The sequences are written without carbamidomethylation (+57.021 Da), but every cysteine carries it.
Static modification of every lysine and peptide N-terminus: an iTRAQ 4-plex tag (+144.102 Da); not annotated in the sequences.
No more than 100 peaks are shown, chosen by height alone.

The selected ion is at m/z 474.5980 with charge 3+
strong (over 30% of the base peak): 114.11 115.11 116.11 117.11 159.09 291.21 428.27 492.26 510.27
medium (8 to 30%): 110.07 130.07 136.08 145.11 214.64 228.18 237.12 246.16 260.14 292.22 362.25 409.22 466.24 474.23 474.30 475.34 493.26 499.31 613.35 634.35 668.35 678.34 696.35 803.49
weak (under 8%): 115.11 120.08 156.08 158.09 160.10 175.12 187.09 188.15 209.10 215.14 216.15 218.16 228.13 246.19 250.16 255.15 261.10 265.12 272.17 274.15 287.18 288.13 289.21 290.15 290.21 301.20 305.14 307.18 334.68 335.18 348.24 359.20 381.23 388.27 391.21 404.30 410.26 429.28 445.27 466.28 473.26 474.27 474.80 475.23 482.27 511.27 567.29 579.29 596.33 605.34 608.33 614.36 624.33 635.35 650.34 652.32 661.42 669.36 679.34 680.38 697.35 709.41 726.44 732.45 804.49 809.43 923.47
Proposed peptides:
1) TYTWLNAHK [99%]
Modifications: only the fixed ones
Elemental formula: C61[13C]6H100N16[15N]2O16
Calculated monoisotopic mass: 1420.7707 Da
Mass error: +1.1 ppm
Protein's organism: Mus musculus
Measured neutral mass: 1420.772 Da
Residues the ladder does not order: none
Labelled peaks: 110.07: H immonium, 114.11: reporter ion, 115.11: reporter ion, 115.11: reporter ion, 116.11: reporter ion, 117.11: reporter ion, 136.08: Y immonium, 145.11: intact tag, 159.09: W immonium, 160.10: W immonium isotope, 209.10: int. AH, 214.64: y2(2+), 215.14: y2(2+) isotope, 218.16: a1, 228.13: int. LN, 237.12: int. YT-28, 246.16: b1, 250.16: y3(2+), 260.14: int. TW-28, 265.12: int. YT, 288.13: int. TW, 291.21: y1, 292.22: y1 isotope, 307.18: y4(2+), 381.23: a2, 391.21: b2-18, 409.22: b2, 410.26: y2-18, 428.27: y2, 429.28: y2 isotope, 482.27: a3, 492.26: b3-18, 493.26: b3-18 isotope, 499.31: y3, 510.27: b3, 511.27: b3 isotope, 596.33: y4-17, 613.35: y4, 614.36: y4 isotope, 668.35: a4, 669.36: a4 isotope, 678.34: b4-18, 679.34: b4-18 isotope, 696.35: b4, 697.35: b4 isotope, 709.41: y5-17, 726.44: y5, 809.43: b5, 923.47: b6

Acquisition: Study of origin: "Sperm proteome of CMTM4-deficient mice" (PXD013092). organism=Mus musculus. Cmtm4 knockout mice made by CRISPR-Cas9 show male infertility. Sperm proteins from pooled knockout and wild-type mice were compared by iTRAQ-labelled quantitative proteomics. Recorded for this sample: material: sperm; itraq mix: Cmtm4 knockout and wild type. The enzyme used for digestion was trypsin. Run on Q Exactive.